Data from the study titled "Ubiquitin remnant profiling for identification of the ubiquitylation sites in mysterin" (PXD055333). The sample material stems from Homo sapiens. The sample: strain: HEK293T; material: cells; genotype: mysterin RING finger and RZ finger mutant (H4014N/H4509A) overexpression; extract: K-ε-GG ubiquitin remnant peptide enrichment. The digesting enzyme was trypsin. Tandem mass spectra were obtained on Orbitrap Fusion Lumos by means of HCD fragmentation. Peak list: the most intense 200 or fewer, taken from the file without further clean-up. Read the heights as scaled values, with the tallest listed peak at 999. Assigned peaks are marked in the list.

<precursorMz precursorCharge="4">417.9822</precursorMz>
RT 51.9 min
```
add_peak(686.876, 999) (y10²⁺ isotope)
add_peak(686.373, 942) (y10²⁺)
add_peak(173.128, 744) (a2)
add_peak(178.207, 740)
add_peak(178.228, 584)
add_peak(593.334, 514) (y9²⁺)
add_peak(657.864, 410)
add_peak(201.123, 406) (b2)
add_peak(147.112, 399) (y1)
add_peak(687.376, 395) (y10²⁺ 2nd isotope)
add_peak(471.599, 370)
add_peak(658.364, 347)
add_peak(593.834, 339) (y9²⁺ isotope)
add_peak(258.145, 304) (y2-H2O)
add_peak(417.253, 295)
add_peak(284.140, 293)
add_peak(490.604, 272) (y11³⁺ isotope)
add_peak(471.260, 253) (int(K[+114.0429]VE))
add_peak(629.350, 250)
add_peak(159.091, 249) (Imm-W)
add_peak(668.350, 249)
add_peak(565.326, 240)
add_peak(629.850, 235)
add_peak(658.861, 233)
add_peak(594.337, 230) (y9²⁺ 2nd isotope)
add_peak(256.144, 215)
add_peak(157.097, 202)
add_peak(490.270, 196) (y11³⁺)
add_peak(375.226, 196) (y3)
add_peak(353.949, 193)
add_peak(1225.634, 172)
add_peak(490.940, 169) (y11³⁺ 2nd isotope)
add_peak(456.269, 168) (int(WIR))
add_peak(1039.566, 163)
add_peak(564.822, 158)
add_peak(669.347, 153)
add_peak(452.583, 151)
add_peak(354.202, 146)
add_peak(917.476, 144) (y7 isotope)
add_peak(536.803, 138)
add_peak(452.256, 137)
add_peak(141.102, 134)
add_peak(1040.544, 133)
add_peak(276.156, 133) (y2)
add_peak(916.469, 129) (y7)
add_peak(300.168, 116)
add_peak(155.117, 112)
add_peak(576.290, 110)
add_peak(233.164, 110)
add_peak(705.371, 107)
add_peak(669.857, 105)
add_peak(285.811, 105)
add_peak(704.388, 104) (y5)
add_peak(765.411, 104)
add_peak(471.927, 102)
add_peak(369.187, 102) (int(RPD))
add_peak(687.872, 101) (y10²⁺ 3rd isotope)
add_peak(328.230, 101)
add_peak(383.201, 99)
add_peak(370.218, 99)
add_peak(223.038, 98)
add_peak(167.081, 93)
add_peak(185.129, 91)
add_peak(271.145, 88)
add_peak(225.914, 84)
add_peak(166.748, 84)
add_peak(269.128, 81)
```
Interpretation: LSPWIRPDSK[+114.0429]VEK (confidence 99%)
Cleavages seen: 8 of 12
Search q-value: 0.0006
Species: Homo sapiens
Precursor neutral mass: 1667.900 Da